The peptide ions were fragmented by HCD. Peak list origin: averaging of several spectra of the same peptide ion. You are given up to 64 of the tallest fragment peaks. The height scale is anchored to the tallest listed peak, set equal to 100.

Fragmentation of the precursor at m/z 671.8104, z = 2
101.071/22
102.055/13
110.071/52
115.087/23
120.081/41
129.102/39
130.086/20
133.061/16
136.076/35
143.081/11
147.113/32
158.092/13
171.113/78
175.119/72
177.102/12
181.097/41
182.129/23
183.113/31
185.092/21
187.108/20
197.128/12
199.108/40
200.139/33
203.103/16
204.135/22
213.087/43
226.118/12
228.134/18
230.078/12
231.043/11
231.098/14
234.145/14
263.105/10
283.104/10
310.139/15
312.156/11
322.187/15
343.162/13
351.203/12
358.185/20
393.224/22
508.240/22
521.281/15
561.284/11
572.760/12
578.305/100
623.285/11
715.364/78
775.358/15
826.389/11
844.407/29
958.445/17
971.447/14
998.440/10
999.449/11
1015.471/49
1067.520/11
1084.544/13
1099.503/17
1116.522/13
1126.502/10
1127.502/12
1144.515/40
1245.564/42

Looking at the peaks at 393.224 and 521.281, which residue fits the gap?
Gap: 128.057 | Match: glutamine (Q) | Residue mass: 128.059

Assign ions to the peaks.
- 175.12: y1 +R
- 322.19: y2 +F
- 393.22: y3 +A
- 521.28: y4 +Q
- 578.31: y5 +G
- 715.36: y6 +H
- 358.19: y6 2+
- 844.41: y7 +E
- 958.45: y8 +N
- 1015.47: y9 +G
- 508.24: y9 2+
- 1144.52: y10 +E
- 572.76: y10 2+
- 1245.56: y11 +T
- 623.29: y11 2+
- 199.11: b2 +PT
- 158.09: y1-NH3
- 561.28: y5-NH3
- 826.39: y7-H2O
- 998.44: y9-NH3
- 1126.50: y10-H2O
- 181.10: b2-H2O
- 310.14: b3-H2O
- 171.11: a2
- 203.10: int. TE-CO
- 213.09: int. TE-H2O
- 231.10: int. TE
- 101.07: Imm-Q
- 102.06: Imm-E
- 110.07: Imm-H
- 120.08: Imm-F
- 999.45: y9-NH3 iso1
- 1127.50: y10-H2O iso1

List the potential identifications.
PTEGNEHGQAFR
Match confidence: almost certain